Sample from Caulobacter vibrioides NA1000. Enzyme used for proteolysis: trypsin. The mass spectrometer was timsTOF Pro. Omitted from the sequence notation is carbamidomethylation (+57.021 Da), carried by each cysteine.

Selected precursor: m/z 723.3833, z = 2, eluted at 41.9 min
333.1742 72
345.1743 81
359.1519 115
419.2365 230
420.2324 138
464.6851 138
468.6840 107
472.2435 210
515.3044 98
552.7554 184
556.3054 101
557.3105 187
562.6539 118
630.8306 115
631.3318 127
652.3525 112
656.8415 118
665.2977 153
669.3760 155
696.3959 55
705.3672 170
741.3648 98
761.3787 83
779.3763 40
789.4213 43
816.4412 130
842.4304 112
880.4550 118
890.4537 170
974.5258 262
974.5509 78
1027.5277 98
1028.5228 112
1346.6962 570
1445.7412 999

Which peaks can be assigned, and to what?
| m/z | ion |
|---|---|
| 419.24 | y3 |
| 556.31 | y4 |
| 669.38 | y5 |
| 816.44 | y6 |
| 974.53 | y8 |
| 1346.70 | y12 |
| 359.15 | b4 |
| 472.24 | b5 |
| 890.45 | b9 |
| 1027.53 | b10 |
| 652.35 | y5-NH3 |
| 1028.52 | b10 13C |

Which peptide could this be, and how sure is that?
VSDGIGTFIHPFR (almost certain)

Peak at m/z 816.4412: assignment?
The peak at m/z 816.4412 is y6: the last 6 residues (FIHPFR), charge 1+.

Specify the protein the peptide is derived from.
Hot dog superfamily thioesterase (CCNA_00361, A0A0H3C3E4), residues 201 to 213.

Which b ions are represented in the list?
b4, b5, b9 and b10.

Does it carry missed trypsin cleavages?
No site was missed.